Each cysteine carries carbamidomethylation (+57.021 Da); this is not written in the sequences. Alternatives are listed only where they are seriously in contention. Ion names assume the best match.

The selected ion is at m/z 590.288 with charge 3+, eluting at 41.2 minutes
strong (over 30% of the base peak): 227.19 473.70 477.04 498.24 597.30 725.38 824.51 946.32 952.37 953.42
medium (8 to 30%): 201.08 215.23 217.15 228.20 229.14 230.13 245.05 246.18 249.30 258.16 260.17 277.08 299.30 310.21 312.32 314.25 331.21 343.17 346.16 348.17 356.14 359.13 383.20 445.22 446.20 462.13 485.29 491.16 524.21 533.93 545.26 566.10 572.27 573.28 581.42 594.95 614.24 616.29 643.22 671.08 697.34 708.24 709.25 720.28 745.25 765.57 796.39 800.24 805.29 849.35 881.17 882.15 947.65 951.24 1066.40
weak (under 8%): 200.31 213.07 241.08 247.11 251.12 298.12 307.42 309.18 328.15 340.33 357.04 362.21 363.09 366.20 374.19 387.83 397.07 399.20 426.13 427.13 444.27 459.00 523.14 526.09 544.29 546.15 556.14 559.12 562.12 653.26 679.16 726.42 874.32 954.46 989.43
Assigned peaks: b2+ (201.08), y2+ (260.17), y3+ (331.21), b3-H2O+ (346.16), y4+ (446.20), y5+ (545.26), b5+ (566.10), y6+ (616.29), b6+ (679.16), y7+ (745.25), y8+ (874.32), y9+ (989.43)
Interpretation: VTYDSITDEEAVDALK (confidence 0.90)
PTMs: none | Elemental formula: C76H121N17O31 | Calculated mass: 1767.8414 Da | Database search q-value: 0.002 | Protein's organism: Bacillus subtilis | Residues the ladder does not order: V1-T2, Y3-S5, L15-K16

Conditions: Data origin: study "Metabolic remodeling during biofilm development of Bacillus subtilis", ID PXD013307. Derived from Bacillus subtilis subsp. subtilis NCIB 3610 = ATCC 6051 = DSM 10. Recorded for this sample: strain: NCIB 3610; material: pellicle biofilm cells; time: 28 h. Cleaved with trypsin. Fragmentation was done with HCD. Fragments were measured at unit resolution, so match them within 0.5 m/z.